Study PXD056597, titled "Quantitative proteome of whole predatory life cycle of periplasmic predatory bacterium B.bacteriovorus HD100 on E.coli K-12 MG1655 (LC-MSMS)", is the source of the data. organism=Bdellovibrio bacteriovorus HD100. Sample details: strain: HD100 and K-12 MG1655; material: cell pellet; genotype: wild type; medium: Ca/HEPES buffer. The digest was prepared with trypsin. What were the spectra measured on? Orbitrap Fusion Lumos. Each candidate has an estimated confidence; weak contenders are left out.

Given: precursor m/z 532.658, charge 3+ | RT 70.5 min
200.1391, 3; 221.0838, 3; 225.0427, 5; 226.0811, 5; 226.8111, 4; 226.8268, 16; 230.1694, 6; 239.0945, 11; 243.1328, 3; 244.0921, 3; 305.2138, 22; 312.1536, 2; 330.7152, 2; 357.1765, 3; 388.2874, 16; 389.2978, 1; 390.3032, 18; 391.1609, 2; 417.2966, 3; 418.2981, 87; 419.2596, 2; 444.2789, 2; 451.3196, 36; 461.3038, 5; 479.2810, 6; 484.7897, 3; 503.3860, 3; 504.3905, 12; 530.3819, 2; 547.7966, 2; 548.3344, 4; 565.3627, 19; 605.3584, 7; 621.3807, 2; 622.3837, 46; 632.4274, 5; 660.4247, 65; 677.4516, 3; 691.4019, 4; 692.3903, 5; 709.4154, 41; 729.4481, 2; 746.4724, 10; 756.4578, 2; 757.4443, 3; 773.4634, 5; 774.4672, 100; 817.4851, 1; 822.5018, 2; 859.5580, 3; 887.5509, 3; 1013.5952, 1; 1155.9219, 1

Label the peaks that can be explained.
451.3196,y1 +K[TMTpro]
565.3627,y2 +N
622.3837,y3 +G
709.4154,y4 +S
822.5018,y5 +L
418.2981,b1 +[TMTpro]-I
660.4247,b3 +LE
774.4672,b4 +N
887.5509,b5 +L
548.3344,y2-NH3
605.3584,y3-NH3
691.4019,y4-H2O
692.3903,y4-NH3
756.4578,b4-H2O
757.4443,b4-NH3
1013.5952,b7-H2O
390.3032,a1
503.3860,a2
632.4274,a3
746.4724,a4
859.5580,a5
226.0811,internal EN-H2O
243.1328,internal LE
244.0921,internal EN
357.1765,internal LEN
305.2138,whole tag

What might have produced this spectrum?
[TMTpro]-ILENLSGNK[TMTpro], high

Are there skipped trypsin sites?
Zero missed sites.

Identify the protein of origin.
Putative actin-binding protein (Bd0697, Q6MPZ1), residues 22 to 30.